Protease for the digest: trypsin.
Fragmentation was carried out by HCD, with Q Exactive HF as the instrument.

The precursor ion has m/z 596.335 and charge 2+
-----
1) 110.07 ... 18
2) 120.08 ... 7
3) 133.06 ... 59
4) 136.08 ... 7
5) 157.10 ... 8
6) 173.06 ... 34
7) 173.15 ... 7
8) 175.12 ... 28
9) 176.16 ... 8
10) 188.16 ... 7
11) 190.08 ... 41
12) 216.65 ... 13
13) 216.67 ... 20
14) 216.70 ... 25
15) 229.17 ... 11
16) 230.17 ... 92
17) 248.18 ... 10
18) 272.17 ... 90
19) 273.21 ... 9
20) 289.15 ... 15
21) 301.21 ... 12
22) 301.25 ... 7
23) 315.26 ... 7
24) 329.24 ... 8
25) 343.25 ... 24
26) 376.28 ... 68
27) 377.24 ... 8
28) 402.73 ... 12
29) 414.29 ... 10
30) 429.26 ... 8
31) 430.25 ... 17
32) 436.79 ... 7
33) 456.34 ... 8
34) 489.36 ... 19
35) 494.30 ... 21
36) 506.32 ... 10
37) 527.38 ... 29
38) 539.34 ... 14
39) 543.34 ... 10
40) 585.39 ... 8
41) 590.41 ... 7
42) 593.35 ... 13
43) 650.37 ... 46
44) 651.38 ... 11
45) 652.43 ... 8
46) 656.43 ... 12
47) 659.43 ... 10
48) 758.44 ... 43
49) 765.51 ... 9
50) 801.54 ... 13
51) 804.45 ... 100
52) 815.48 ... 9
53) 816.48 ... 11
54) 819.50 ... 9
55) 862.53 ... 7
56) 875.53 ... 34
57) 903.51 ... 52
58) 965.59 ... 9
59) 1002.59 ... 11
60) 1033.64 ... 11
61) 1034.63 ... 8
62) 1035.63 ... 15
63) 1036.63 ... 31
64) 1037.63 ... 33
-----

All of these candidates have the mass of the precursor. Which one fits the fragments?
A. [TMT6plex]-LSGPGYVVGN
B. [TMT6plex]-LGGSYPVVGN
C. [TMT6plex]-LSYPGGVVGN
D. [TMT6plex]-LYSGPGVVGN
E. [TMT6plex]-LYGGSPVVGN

Option D, [TMT6plex]-LYSGPGVVGN. Match counts for b and y ions: 7 for A, 7 for B, 8 for C, 10 for D and 8 for E.

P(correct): 0.99
What each peak is: 133.06 y1+, 190.08 y2+, 289.15 y3+, 343.25 b1+, 506.32 b2+, 593.35 b3+, 650.37 b4+, 804.45 b6+, 903.51 b7+, 1002.59 b8+, 173.06 y2-NH3+, 315.26 a1+, 875.53 a7+, 136.08 imm(Y), 230.17 cleaved tag